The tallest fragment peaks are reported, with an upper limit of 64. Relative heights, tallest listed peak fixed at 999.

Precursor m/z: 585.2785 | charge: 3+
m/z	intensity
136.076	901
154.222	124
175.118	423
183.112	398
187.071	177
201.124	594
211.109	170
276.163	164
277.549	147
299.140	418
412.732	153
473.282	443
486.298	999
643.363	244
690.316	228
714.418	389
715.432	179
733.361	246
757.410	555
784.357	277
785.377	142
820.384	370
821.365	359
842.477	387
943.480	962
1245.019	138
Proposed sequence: KGEM[+15.9949]LDMISTGNGQTR (fairly high, 85%)
PTMs: oxidation on M4; Formula: C69H120N22O27S2; Monoisotopic mass: 1752.8135 Da; Precursor error: +0.1 ppm; Backbone bonds with an ion: 6 of 15; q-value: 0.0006; Source protein: Large ribosomal subunit assembly factor BipA (bipA, A0A0H2ZQ39); Protein positions: 428-443
Fragment assignments: 175.118 -> y1, 820.384 -> y8, 821.365 -> b7, 733.361 -> y7, 690.316 -> b6, 276.163 -> y2

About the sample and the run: The study covers Streptococcus pneumoniae TIGR4 and Streptococcus pneumoniae D39. The sample: strain: D39; genotype: wild type; material: cell lysate; extract: size-exclusion fractions 4-5, >10 kDa, SDS-PAGE band. The sample was digested using trypsin. The mass spectrometer used for acquisition was Q Exactive HF.